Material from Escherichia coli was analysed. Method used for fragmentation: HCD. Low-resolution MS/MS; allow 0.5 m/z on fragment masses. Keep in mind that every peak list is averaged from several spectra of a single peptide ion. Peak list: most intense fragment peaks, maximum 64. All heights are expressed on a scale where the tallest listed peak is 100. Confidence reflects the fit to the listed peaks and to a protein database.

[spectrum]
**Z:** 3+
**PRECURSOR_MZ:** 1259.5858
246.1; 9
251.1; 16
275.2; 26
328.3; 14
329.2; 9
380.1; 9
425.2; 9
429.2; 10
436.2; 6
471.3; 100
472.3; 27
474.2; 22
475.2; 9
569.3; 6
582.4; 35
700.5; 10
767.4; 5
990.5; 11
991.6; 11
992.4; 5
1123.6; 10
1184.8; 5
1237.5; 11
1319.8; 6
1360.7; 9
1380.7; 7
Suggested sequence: YSM(+15.99)PVPMMNIIN(+0.98)GGEHADNNVDIQEFMIQPVGAK 35% or YSM(+15.99)PVPMMN(+0.98)IINGGEHADNNVDIQEFMIQPVGAK 5% or none of these 60%
The doubt is over which residue is modified.
Fragment ions, assuming the first: 275.2 y3, 471.3 y5, 990.5 y9, 1360.7 y12, 1184.8 y22(2+), 251.1 b2, 582.4 y6-17, 380.1 b3-18, 1380.7 a12, 472.3 y5 iso1